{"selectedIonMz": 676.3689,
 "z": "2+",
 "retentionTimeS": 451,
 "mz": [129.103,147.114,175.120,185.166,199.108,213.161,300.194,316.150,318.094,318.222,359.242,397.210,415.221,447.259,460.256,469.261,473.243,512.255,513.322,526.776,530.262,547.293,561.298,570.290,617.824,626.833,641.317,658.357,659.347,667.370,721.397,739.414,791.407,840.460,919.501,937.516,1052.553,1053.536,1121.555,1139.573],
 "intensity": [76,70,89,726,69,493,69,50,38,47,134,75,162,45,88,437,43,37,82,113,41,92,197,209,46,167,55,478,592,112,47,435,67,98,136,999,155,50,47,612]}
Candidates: {"VLSDPTPEHTKK": "99%"}
Chemical formula: C59H98N16O20; Monoisotopic mass: 1350.7143 Da; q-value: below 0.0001; Protein match: Methyl-accepting chemotaxis protein (DVU_0608, Q72EH0); Residues: 78-89; Observed mass: 1350.723 Da
Peak annotations:
| m/z | ion |
|---|---|
| 937.516 | y8 |
| 185.166 | a2 |
| 1139.573 | y10 |
| 213.161 | b2 |
| 469.261 | y8^2+ |
| 739.414 | y6 |
| 570.290 | y10^2+ |
| 626.833 | y11^2+ |
| 415.221 | b4 |
| 919.501 | y8-H2O |
| 526.776 | y9^2+ |
| 667.370 | precursor-H2O^2+ |
| 840.460 | y7 |
| 460.256 | y8-H2O^2+ |
| 513.322 | y4 |
| 129.103 | y1-H2O |
| 397.210 | b4-H2O |
| 147.114 | y1 |
| 300.194 | b3 |
| 199.108 | int. PT |
| 316.150 | int. LSD |
| 721.397 | y6-H2O |
| 1121.555 | y10-H2O |
| 617.824 | y11-H2O^2+ |
| 530.262 | b10-H2O^2+ |

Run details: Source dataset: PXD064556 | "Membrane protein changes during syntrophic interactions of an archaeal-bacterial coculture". Species in the dataset: Nitratidesulfovibrio vulgaris str. Hildenborough and Methanococcus maripaludis S2. Digestion of the proteins employed trypsin. For these measurements the instrument was Orbitrap Exploris 480 and fragmentation was done by HCD.